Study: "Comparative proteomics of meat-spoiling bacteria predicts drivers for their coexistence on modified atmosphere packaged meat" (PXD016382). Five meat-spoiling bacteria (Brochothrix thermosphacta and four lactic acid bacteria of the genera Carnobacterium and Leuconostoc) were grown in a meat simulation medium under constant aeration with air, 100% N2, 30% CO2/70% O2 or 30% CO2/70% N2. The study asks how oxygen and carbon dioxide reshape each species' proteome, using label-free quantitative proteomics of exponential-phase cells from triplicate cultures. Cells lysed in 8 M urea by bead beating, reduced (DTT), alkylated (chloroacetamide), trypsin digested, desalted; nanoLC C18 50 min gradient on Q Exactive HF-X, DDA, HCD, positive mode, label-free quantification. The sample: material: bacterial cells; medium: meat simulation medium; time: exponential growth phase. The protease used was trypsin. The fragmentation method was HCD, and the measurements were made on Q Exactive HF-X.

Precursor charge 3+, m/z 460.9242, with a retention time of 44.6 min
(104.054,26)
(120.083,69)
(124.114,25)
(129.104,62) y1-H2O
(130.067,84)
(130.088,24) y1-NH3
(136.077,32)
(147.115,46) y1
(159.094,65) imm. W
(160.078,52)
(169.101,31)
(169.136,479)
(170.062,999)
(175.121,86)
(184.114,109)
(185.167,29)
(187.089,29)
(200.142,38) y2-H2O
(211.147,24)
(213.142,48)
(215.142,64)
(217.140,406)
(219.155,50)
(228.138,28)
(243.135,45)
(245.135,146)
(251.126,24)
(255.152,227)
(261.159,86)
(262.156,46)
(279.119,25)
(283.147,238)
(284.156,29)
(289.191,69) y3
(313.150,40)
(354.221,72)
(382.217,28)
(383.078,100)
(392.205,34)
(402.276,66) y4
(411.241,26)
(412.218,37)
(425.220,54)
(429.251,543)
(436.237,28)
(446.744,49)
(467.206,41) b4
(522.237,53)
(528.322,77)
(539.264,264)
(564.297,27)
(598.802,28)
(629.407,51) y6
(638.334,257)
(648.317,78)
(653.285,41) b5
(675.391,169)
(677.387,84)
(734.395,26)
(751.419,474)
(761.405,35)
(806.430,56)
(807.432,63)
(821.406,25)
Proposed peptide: NSHQWVNIIAAK
Est. probability: 0.90
Not ruled out: nothing close
Matched intensity: 7%
Bond coverage: 6 of 11
Order taken from the database: N1-Q4, N7-I8